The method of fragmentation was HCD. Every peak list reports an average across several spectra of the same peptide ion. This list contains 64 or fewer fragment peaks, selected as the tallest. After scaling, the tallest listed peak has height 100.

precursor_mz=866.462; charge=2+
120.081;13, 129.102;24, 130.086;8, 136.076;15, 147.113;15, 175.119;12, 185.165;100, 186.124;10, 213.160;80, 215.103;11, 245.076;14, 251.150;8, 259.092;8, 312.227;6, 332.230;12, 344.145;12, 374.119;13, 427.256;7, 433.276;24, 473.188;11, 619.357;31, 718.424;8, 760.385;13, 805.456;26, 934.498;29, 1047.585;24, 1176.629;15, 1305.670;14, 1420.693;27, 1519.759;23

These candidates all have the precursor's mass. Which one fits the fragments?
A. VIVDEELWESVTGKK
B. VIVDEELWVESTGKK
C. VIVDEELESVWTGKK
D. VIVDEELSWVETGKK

Candidate C: VIVDEELESVWTGKK.

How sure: 99%
Fragment annotation: y1-H2O = 129.102, y1-NH3 = 130.086, y1 = 147.113, a2 = 185.165, int(GK) = 186.124, b2 = 213.160, int(VD) = 215.103, int(DE) = 245.076, int(EE) = 259.092, b3 = 312.227, y3 = 332.230, int(VDE) = 344.145, int(DEE) = 374.119, b4 = 427.256, y4 = 433.276, int(VDEE) = 473.188, y5 = 619.357, y6 = 718.424, y13(2+) = 760.385, y7 = 805.456, y8 = 934.498, y9 = 1047.585, y10 = 1176.629, y11 = 1305.670, y12 = 1420.693, y13 = 1519.759